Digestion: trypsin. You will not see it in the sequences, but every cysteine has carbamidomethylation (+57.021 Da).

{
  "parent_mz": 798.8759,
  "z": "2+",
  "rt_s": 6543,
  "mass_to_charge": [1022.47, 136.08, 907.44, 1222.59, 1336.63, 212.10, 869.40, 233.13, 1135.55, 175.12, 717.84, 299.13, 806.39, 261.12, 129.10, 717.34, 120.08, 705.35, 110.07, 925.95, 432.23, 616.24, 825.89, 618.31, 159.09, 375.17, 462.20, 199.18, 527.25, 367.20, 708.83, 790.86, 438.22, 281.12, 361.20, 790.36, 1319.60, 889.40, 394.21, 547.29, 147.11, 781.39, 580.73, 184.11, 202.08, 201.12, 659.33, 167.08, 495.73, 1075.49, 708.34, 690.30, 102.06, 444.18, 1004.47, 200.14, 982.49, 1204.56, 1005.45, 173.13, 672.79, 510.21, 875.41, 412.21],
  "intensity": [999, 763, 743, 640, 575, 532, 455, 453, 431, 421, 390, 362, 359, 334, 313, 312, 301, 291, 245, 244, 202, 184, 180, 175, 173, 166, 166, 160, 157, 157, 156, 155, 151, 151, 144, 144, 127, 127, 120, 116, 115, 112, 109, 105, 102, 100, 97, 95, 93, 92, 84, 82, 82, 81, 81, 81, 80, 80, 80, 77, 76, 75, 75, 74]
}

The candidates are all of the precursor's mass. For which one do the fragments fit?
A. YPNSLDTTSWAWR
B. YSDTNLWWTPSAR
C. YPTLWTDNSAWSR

Final answer: A, YPNSLDTTSWAWR.

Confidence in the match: near certain, 99%
Assignments:
* 175.12 = y1
* 361.20 = y2
* 432.23 = y3
* 618.31 = y4
* 705.35 = y5
* 806.39 = y6
* 907.44 = y7
* 1022.47 = y8
* 1135.55 = y9
* 1222.59 = y10
* 1336.63 = y11
* 717.34 = y12++
* 261.12 = b2
* 375.17 = b3
* 462.20 = b4
* 690.30 = b6
* 1004.47 = y8-H2O
* 1319.60 = y11-NH3
* 708.34 = y12-H2O++
* 708.83 = y12-NH3++
* 444.18 = b4-H2O
* 233.13 = a2
* 790.36 = precursor-NH3++
* 173.13 = internal SL-CO
* 184.11 = internal PN-CO
* 201.12 = internal SL
* 202.08 = internal NS
* 212.10 = internal PN
* 281.12 = internal PNS-H2O
* 299.13 = internal PNS
* 527.25 = internal PNSLD
* 136.08 = immonium Y
* 159.09 = immonium W
* 717.84 = y12++ isotope
* 790.86 = precursor-NH3++ isotope